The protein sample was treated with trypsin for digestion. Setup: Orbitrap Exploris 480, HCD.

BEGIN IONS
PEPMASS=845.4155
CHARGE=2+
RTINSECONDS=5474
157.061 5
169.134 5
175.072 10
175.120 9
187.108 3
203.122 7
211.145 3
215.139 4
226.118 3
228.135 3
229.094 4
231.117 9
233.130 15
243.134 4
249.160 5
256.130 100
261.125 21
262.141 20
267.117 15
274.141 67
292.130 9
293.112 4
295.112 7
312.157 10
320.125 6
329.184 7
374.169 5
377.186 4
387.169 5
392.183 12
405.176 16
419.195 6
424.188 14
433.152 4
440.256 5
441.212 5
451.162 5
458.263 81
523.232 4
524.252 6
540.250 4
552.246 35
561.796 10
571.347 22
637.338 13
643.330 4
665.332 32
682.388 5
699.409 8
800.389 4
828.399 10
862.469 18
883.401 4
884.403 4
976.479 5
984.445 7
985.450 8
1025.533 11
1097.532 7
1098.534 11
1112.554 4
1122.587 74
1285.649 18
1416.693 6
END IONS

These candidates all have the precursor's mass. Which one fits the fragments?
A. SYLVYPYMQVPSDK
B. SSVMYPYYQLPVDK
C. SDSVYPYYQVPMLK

B (SSVMYPYYQLPVDK). Matched b and y ion counts: 1 for A, 13 for B and 0 for C.

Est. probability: 0.99
Assignments:
b2-18 157.061
b2 175.072
int SV 187.108
int VM-28 203.122
int LP 211.145
int VM 231.117
int YP-28 233.130
b3-18 256.130
int YP 261.125
y2 262.141
int MY-28 267.117
b3 274.141
int YQ 292.130
int MY 295.112
int PVD 312.157
b4-18 387.169
int YPY 424.188
y4-18 440.256
y4 458.263
int PYYQ 552.246
y9^2 561.796
y5 571.347
y10^2 643.330
int PYYQL 665.332
y6 699.409
y7 862.469
y8 1025.533
y9 1122.587
y10 1285.649
y11 1416.693